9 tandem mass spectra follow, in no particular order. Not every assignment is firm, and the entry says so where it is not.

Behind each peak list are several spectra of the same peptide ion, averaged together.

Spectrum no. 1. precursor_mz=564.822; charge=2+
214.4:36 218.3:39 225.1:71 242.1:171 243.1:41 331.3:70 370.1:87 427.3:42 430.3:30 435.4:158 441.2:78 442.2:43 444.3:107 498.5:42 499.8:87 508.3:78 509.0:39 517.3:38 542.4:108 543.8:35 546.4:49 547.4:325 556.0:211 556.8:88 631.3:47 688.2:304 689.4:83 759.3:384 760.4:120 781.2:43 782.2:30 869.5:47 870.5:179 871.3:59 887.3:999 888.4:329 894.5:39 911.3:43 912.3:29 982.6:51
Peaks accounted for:
mz,ion
218.3,y2
225.1,b2-NH3
242.1,b2
331.3,y3
370.1,b3
430.3,y4
435.4,y9-H2O++
441.2,b4
444.3,y9++
508.3,y10++
517.3,y5
556.0,precursor-H2O++
631.3,y6
688.2,y7
759.3,y8
760.4,y8 M+1
781.2,b8-NH3
869.5,y9-H2O
870.5,y9-NH3
887.3,y9
888.4,y9 M+1
894.5,b9-NH3
911.3,b9
912.3,b9 M+1
982.6,b10
Top candidate: IQQAGNSVLAK
Reliability: 99%
Calculated mass: 1127.6299 Da
Order not shown by the fragments: none

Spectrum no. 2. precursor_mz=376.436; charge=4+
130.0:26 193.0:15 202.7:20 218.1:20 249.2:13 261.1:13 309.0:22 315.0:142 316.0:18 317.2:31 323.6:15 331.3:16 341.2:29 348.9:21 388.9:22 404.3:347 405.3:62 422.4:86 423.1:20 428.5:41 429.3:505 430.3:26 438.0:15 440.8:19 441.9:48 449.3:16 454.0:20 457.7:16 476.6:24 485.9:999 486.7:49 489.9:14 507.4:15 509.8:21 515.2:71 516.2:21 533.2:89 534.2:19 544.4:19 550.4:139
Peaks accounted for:
mz,ion
202.7,y3++
404.3,y3
405.3,y3 M+1
429.3,b7++
485.9,b8++
515.2,y4-H2O
533.2,y4
534.2,y4 M+1
550.4,b9++
Top candidate: HYGRPMDIEWAK
Reliability: 90%
Calculated mass: 1501.7136 Da
Order not shown by the fragments: H1-D7, W10-K12

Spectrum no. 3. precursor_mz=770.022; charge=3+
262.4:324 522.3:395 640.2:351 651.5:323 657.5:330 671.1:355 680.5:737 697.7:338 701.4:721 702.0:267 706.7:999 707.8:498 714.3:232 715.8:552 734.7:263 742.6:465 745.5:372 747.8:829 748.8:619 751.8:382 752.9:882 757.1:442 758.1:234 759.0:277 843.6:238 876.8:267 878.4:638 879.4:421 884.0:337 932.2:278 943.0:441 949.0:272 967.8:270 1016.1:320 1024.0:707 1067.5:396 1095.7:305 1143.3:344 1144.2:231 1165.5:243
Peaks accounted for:
mz,ion
522.3,y4
640.2,y11++
651.5,y5
680.5,b12++
715.8,b13++
757.1,y13++
878.4,y7
879.4,y7 M+1
943.0,y17++
967.8,b17++
1024.0,b18++
1067.5,b19++
1143.3,b10
1144.2,b10 M+1
1165.5,y10
Top candidate: M[Oxidation]EFTTGLM[Oxidation]SLDTALNEM[Oxidation]LSR
Reliability: 99%
Calculated mass: 2307.0433 Da
Order not shown by the fragments: M1-F3, T4-L7, M8-S9, D11-T12, L14-N15

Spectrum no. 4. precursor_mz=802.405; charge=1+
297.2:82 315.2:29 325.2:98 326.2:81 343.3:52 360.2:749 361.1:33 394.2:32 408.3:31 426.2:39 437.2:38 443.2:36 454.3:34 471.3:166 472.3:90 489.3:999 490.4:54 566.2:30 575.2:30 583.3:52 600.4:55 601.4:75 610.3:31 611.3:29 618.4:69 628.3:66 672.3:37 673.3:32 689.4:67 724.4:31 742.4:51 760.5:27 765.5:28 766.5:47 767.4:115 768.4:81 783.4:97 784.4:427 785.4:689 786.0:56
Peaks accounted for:
mz,ion
297.2,b3-NH3
360.2,y3
361.1,y3 M+1
471.3,y4-H2O
489.3,y4
490.4,y4 M+1
784.4,precursor-H2O
785.4,precursor-NH3
Top candidate: IAEEGQR
Reliability: 99%
Calculated mass: 801.3981 Da
Order not shown by the fragments: I1-E3, G5-R7

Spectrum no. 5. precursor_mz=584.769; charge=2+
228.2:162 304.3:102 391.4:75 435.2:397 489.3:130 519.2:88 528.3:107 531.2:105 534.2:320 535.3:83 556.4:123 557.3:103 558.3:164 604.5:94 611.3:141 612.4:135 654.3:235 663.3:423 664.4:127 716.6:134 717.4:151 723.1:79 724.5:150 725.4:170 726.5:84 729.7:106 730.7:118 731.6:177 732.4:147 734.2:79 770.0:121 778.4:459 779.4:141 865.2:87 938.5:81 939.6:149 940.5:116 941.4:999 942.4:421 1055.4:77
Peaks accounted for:
mz,ion
228.2,b2
304.3,y2
391.4,b3
435.2,y3
528.3,y8++
534.2,y4
535.3,y4 M+1
663.3,y5
664.4,y5 M+1
717.4,b6-NH3
734.2,b6
778.4,y6
779.4,y6 M+1
941.4,y7
942.4,y7 M+1
1055.4,y8
Top candidate: LNYDEVMER
Reliability: 99%
Calculated mass: 1167.5230 Da
Order not shown by the fragments: E8-R9

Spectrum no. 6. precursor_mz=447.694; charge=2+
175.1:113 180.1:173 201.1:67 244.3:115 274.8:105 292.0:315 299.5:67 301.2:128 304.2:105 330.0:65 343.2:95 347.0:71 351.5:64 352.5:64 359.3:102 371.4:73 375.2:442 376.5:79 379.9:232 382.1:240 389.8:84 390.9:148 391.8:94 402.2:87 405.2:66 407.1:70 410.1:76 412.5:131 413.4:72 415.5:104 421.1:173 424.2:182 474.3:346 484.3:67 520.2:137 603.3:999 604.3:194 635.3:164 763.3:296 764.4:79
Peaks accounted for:
mz,ion
175.1,y1
292.0,b2
304.2,y2
375.2,y3
382.1,y6++
421.1,b3
474.3,y4
520.2,b4
603.3,y5
604.3,y5 M+1
763.3,y6
764.4,y6 M+1
Top candidate: MC[Carbamidomethyl]EVAER
Reliability: 99%
Calculated mass: 893.3735 Da
Order not shown by the fragments: none

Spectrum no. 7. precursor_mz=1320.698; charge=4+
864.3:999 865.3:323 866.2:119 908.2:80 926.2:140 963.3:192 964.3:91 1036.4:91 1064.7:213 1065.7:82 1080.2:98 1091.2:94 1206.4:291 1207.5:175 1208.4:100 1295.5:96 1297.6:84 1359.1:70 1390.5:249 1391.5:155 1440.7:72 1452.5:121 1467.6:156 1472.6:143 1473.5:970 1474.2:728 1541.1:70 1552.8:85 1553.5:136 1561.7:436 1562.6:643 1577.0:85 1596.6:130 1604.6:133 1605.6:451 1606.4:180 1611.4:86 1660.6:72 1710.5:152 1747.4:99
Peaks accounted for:
mz,ion
864.3,y8
865.3,y8 M+1
908.2,b11-H2O
926.2,b11
963.3,y9
964.3,y9 M+1
1036.4,y20++
1064.7,b24++
1206.4,y11
1207.5,y11 M+1
1390.5,y13
1391.5,y13 M+1
1472.6,y14-NH3
1561.7,b34++
1577.0,y31++
1604.6,b19 or b35++
Top candidate: GPVAAASAEATPATAAPVAKPQAVPNAVSIAELVSPITGDVVALDQVPDEAFASK
Reliability: 60%

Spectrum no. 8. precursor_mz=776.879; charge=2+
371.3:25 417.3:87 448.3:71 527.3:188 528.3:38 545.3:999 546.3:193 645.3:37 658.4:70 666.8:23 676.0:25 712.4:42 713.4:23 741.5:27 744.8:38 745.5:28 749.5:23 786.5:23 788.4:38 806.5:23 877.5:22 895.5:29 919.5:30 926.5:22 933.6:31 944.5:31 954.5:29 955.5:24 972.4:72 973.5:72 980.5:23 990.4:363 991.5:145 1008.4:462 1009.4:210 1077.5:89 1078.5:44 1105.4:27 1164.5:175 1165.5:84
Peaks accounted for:
mz,ion
371.3,b4-H2O
527.3,y5-H2O
545.3,y5
546.3,y5 M+1
658.4,y6
676.0,y13++
786.5,y7
895.5,b9
933.6,y8
973.5,y9-NH3
980.5,a10
990.4,y9
1008.4,b10
1009.4,b10 M+1
1077.5,y10
1078.5,y10 M+1
1105.4,b11
1164.5,y11
1165.5,y11 M+1
Top candidate: MASVSSGM[Oxidation]QLPPGFK
Reliability: 99%
Calculated mass: 1551.7425 Da
Order not shown by the fragments: M1-A2, S3-V4, P12-K15

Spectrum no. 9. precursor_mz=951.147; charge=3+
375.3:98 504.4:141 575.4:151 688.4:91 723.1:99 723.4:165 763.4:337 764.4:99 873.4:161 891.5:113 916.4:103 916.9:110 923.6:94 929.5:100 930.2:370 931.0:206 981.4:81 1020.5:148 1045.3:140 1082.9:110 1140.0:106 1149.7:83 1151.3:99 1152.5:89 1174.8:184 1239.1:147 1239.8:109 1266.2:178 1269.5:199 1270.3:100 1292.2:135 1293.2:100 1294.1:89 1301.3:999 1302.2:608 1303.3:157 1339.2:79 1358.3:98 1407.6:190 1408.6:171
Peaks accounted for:
mz,ion
375.3,y3
504.4,y4
575.4,y5 or y10++
688.4,y6
723.1,b14++
763.4,b8
764.4,b8 M+1
873.4,y8
891.5,b9
916.9,b18++
923.6,y17-H2O++
1020.5,y9
1045.3,y19++
1082.9,b21++
1151.3,y21++
1174.8,b23++
1239.1,b24++
1292.2,y25-H2O++
1301.3,y25++
1339.2,b26++
1407.6,y13
1408.6,y13 M+1
Top candidate: HIAGGDLVKPIEVDGSNEM[Oxidation]GQLAESLR
Reliability: 99%
Calculated mass: 2850.4182 Da
Order not shown by the fragments: H1-I2, A3-D6, L7-V8, P10-D14, G15-E18, G20-Q21, L22-A23, S25-L26

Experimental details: Organism of origin: Escherichia coli. Fragmentation was carried out by CID. Expect fragment mass errors of up to 0.5 m/z.